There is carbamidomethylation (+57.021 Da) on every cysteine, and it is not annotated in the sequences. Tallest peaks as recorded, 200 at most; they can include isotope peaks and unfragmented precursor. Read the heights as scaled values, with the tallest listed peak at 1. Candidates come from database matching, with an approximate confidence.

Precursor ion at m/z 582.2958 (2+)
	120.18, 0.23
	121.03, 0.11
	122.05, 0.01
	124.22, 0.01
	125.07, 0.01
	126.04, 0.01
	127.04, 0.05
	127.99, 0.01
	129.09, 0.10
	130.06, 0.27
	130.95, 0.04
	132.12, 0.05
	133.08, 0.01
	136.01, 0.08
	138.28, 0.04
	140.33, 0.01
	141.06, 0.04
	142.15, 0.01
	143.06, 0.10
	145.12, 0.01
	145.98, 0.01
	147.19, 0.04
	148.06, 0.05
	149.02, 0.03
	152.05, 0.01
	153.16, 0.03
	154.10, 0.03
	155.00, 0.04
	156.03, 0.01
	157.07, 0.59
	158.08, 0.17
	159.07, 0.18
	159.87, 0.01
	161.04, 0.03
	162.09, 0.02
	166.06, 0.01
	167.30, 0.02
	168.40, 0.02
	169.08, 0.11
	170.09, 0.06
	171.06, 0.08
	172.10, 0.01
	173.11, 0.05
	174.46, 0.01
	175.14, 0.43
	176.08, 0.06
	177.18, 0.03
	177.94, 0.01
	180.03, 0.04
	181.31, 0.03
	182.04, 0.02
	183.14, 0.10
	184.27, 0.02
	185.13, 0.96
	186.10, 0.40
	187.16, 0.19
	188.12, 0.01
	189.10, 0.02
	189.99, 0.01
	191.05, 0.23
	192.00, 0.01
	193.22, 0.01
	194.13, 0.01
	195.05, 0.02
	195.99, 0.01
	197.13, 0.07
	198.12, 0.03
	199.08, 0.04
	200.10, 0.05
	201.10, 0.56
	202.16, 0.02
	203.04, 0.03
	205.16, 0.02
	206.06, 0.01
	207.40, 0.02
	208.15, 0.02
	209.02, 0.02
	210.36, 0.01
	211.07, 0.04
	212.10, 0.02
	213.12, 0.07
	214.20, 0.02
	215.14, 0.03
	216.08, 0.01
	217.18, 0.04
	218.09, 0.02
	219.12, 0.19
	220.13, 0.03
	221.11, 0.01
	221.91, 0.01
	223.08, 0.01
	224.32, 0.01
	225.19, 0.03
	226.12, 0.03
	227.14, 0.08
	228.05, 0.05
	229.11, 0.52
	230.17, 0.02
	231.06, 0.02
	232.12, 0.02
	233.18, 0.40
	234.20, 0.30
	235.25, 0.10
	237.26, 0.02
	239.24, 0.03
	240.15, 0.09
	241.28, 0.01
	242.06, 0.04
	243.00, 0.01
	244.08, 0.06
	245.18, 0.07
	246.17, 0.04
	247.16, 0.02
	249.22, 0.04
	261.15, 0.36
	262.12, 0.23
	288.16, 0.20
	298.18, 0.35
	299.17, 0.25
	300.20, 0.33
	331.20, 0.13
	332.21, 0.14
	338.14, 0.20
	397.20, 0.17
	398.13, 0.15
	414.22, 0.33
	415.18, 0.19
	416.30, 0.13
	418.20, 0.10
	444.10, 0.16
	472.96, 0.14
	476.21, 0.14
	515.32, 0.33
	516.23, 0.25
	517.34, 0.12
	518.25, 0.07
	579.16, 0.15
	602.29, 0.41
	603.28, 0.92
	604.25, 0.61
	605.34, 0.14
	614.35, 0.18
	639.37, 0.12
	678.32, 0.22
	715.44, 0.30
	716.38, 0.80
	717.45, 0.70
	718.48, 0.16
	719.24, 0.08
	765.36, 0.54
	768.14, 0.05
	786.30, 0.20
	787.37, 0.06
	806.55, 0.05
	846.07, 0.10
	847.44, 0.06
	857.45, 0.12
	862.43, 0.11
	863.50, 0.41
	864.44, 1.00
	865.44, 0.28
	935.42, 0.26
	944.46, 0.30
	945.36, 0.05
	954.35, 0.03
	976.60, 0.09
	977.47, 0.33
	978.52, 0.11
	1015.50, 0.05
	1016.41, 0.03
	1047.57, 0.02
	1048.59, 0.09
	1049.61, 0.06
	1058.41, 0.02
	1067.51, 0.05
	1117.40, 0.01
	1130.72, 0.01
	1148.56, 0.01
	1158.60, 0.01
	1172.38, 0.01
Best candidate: DLAVSGPWYR - firm
Modified residues: none
Monoisotopic mass: 1162.5771 Da
Precursor error: -0.1 ppm
Backbone bonds with an ion: 7 of 9
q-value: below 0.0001
Measured neutral mass: 1162.577 Da
Order taken from the database: G6-W8
Annotation: {"136.01": "immonium Y", "157.07": "y1-H2O", "159.07": "immonium W", "175.14": "y1", "201.10": "a2", "211.07": "b2-H2O", "229.11": "b2", "300.20": "b3", "338.14": "y2", "603.28": "y4-H2O", "678.32": "y5", "765.36": "y6", "847.44": "y7-NH3", "864.44": "y7", "865.44": "y7 13C", "935.42": "y8", "1048.59": "y9", "1049.61": "y9 13C"}

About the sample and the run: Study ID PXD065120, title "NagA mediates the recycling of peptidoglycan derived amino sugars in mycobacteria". Derived from Mycolicibacterium smegmatis. Sample details: material: whole cells; medium: Middlebrook 7H9; time: mid-exponential phase (OD600 0.8); genotype: nagA deletion mutant. Proteolytic enzyme: trypsin. Spectrometer: Orbitrap Fusion. Low-resolution MS/MS; allow 0.5 m/z on fragment masses.